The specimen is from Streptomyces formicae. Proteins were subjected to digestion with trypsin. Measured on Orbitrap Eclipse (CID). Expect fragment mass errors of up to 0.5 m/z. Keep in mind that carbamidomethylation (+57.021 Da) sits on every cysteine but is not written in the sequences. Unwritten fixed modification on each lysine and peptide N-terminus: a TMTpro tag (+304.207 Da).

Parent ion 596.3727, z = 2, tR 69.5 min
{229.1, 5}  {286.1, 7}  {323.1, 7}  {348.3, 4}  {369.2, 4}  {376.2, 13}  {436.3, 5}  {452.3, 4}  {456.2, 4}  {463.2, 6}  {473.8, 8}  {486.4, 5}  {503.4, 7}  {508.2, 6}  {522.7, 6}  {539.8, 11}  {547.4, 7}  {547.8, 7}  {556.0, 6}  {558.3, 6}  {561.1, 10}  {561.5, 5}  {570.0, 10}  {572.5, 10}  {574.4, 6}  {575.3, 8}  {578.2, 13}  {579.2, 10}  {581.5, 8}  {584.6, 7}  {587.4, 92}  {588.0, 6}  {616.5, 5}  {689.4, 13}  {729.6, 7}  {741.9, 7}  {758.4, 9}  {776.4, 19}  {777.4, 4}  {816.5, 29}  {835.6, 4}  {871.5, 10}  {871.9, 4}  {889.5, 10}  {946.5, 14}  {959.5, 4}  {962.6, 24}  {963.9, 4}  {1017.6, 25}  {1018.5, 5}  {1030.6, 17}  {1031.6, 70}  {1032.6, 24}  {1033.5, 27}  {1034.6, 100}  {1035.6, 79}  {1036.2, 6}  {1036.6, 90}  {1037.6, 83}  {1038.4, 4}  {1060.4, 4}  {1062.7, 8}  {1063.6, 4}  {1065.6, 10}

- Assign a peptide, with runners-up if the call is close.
  1. ASLLSLGAR - 99%

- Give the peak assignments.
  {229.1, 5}[y2-NH3]  {286.1, 7}[y3-NH3]  {323.1, 7}[?]  {348.3, 4}[a1]  {369.2, 4}[?]  {376.2, 13}[b1]  {436.3, 5}[?]  {452.3, 4}[?]  {456.2, 4}[?]  {463.2, 6}[b2]  {473.8, 8}[?]  {486.4, 5}[?]  {503.4, 7}[?]  {508.2, 6}[?]  {522.7, 6}[?]  {539.8, 11}[?]  {547.4, 7}[?]  {547.8, 7}[?]  {556.0, 6}[?]  {558.3, 6}[b3-H2O]  {561.1, 10}[?]  {561.5, 5}[?]  {570.0, 10}[?]  {572.5, 10}[?]  {574.4, 6}[?]  {575.3, 8}[?]  {578.2, 13}[?]  {579.2, 10}[?]  {581.5, 8}[?]  {584.6, 7}[?]  {587.4, 92}[parent-H2O 2+]  {588.0, 6}[?]  {616.5, 5}[y6]  {689.4, 13}[b4]  {729.6, 7}[?]  {741.9, 7}[?]  {758.4, 9}[b5-H2O]  {776.4, 19}[b5]  {777.4, 4}[b5 isotope]  {816.5, 29}[y8]  {835.6, 4}[?]  {871.5, 10}[b6-H2O]  {871.9, 4}[?]  {889.5, 10}[b6]  {946.5, 14}[b7]  {959.5, 4}[?]  {962.6, 24}[?]  {963.9, 4}[?]  {1017.6, 25}[b8]  {1018.5, 5}[b8 isotope]  {1030.6, 17}[?]  {1031.6, 70}[?]  {1032.6, 24}[?]  {1033.5, 27}[?]  {1034.6, 100}[?]  {1035.6, 79}[?]  {1036.2, 6}[?]  {1036.6, 90}[?]  {1037.6, 83}[?]  {1038.4, 4}[?]  {1060.4, 4}[?]  {1062.7, 8}[?]  {1063.6, 4}[?]  {1065.6, 10}[?]

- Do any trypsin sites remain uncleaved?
  No site was missed.